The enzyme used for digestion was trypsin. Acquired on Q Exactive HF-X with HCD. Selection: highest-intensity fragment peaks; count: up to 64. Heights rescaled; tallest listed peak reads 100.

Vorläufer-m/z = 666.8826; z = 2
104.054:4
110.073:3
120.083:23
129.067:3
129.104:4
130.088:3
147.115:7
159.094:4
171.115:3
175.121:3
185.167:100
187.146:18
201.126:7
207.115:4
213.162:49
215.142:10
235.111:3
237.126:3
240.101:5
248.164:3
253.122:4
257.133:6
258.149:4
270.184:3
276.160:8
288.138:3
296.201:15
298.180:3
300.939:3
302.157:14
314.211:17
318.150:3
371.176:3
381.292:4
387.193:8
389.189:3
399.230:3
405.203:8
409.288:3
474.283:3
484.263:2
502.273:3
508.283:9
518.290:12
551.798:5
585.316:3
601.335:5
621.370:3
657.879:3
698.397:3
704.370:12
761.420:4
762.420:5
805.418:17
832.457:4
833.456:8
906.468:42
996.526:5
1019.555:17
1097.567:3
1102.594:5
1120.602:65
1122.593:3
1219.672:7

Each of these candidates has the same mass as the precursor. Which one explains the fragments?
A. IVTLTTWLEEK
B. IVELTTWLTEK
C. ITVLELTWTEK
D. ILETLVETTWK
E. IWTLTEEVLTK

Chosen: A (IVTLTTWLEEK).

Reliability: very high
Fragment matches: y1-H2O at 129.104, y1-NH3 at 130.088, y1 at 147.115, imm. W at 159.094, a2 at 185.167, int. TL-CO at 187.146, int. VT at 201.126, b2 at 213.162, int. TL at 215.142, y2-H2O at 258.149, y2 at 276.160, int. TW at 288.138, b3-H2O at 296.201, b3 at 314.211, int. TTW-H2O at 371.176, y3-H2O at 387.193, int. TTW at 389.189, y3 at 405.203, b4-H2O at 409.288, int. LTTW at 502.273, y4 at 518.290, y9-H2O++ at 551.798, y10-H2O++ at 601.335, prec-H2O++ at 657.879, y5 at 704.370, y6 at 805.418, y7 at 906.468, y8 at 1019.555, y9-H2O at 1102.594, y9 at 1120.602, y10 at 1219.672